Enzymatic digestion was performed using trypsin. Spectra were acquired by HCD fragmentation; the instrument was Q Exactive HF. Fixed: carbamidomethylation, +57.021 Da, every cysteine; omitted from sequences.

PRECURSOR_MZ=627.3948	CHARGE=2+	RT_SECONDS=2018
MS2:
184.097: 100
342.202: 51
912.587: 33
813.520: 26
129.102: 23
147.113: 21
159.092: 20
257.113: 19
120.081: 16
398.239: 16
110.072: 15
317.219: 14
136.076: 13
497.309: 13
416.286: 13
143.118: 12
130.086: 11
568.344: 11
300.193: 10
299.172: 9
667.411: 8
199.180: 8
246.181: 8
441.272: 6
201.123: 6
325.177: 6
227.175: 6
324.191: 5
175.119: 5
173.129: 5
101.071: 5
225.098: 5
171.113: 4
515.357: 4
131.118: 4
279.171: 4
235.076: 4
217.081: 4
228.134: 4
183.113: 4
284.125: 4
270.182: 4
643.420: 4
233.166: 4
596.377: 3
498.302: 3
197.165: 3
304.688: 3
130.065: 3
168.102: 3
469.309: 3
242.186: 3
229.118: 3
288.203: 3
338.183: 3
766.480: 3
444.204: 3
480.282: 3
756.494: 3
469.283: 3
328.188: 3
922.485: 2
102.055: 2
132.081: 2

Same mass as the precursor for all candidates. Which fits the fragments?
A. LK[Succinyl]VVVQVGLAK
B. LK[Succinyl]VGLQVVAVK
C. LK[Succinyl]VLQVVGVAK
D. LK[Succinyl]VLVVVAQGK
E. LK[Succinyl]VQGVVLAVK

B.

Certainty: almost certain, 99%
Assignments: y1 +K 147.113, y2 +V 246.181, y3 +A 317.219, y4 +V 416.286, y5 +V 515.357, y6 +Q 643.420, y7 +L 756.494, y8 +G 813.520, y9 +V 912.587, b2 +LK[Succinyl] 342.202, b3 +V 441.272, b8(2+) 469.283, y1-18 129.102, y1-17 130.086, y3-17 300.193, b2-18 324.191, b2-17 325.177, b4-18 480.282, internal VGL 270.182, internal GLQ 299.172, internal VGLQ 398.239, immonium Q 101.071